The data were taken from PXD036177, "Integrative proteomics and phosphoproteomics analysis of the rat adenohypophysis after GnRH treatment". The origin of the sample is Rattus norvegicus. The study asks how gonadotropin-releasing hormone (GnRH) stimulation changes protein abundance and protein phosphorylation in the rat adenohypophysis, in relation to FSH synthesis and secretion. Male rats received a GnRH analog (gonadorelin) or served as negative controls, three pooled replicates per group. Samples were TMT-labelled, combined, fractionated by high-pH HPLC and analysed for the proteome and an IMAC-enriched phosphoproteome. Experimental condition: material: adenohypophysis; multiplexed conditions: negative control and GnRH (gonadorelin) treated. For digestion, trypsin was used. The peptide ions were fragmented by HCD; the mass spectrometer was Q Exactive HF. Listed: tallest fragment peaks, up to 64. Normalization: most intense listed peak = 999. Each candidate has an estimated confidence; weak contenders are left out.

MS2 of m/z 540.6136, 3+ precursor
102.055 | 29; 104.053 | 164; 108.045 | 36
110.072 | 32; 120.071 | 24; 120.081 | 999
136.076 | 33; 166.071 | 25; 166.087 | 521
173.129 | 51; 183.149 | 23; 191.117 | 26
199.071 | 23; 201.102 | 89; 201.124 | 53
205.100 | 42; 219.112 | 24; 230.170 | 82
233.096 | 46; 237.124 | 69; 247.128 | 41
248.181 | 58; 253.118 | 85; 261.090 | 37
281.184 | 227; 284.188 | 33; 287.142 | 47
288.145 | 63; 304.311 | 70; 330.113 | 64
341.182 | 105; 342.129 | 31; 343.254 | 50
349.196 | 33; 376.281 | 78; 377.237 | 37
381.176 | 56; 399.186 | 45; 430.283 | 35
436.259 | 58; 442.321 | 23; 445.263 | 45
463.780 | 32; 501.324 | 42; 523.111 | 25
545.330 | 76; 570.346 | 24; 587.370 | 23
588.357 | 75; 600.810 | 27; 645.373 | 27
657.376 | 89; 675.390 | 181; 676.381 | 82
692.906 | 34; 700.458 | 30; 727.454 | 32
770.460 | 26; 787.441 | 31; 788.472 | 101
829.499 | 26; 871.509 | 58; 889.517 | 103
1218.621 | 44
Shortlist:
#1 (tmt)-LSASSLTMESFAF (99%)
Mods: a TMT 6/10/11-plex tag on the N-terminus
Molecular formula: C70[13C]4H115N14[15N]O23S
Theoretical neutral mass: 1618.8116 Da
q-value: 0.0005
Source protein: Heterogeneous nuclear ribonucleoprotein U (Hnrnpu, Q6IMY8)
Taxon: Rattus norvegicus
Assignments:
166.087 y1 +F
237.124 y2 +A
343.254 b1 +(tmt)-L
430.283 b2 +S
501.324 b3 +A
588.357 b4 +S
675.390 b5 +S
788.472 b6 +L
889.517 b7 +T
219.112 y2-H2O
570.346 b4-H2O
657.376 b5-H2O
770.460 b6-H2O
871.509 b7-H2O
1218.621 b10-H2O
173.129 SL-CO internal
201.124 SL internal
205.100 TM-CO internal
233.096 TM internal
261.090 ME internal
102.055 immonium E
104.053 immonium M
120.081 immonium F
230.170 tag ion